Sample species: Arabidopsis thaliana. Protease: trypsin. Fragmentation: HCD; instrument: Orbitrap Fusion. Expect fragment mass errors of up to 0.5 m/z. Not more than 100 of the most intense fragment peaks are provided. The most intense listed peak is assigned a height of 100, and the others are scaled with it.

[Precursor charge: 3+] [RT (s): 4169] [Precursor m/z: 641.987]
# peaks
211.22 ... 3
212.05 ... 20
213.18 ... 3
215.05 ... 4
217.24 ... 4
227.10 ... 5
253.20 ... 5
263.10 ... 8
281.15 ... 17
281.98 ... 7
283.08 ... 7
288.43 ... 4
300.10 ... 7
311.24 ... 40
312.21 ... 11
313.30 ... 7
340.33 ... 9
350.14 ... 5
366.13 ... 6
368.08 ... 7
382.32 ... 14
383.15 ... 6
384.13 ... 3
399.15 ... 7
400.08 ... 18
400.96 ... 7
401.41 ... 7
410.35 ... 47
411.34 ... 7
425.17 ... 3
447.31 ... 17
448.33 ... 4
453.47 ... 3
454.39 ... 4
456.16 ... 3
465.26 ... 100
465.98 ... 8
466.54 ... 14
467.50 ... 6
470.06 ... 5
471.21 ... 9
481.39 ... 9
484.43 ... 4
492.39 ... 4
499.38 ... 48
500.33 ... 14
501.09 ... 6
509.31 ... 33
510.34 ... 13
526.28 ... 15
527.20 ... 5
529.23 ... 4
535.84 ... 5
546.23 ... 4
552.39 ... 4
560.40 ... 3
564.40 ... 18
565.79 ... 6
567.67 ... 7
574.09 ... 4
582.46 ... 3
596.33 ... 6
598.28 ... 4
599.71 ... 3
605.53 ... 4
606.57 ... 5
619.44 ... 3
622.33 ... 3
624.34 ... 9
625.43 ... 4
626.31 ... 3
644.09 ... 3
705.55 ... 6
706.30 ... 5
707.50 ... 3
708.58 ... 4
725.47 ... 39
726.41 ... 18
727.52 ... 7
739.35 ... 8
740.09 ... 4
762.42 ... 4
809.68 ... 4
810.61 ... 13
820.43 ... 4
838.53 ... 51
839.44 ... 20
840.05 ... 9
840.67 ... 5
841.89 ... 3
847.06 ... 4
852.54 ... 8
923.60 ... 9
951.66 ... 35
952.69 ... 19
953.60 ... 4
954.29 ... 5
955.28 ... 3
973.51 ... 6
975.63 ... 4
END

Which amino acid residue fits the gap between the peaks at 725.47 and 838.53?
The difference is 113.06, which corresponds to leucine or isoleucine (L/I), residue mass 113.08.

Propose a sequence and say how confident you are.
HDFVPELIPNVVVPSDM[+15.9949]
Chance of being right: 0.99

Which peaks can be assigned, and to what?
253.20 (b_2); 281.15 (y_2); 382.32 (b_3-H2O); 447.31 (y_4-H2O); 448.33 (y_4-H2O isotope); 465.26 (y_4); 481.39 (b_4-H2O); 499.38 (b_4); 500.33 (b_4 isotope); 564.40 (y_5); 596.33 (b_5); 725.47 (b_6); 726.41 (b_6 isotope); 762.42 (y_7); 838.53 (b_7); 839.44 (b_7 isotope); 951.66 (b_8); 952.69 (b_8 isotope); 973.51 (y_9)

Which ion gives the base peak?
m/z 465.26, ion y_4, the last 4 residues (PSDM), charge 1+.

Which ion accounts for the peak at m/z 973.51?
What appears at m/z 973.51 is y_9, namely the last 9 residues (PNVVVPSDM), charge 1+.

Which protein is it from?
ATP-dependent RNA helicase DEAH11, chloroplastic (At4g01020, P0CE10), residues 156 to 172 (other genes whose proteins hold it: 2).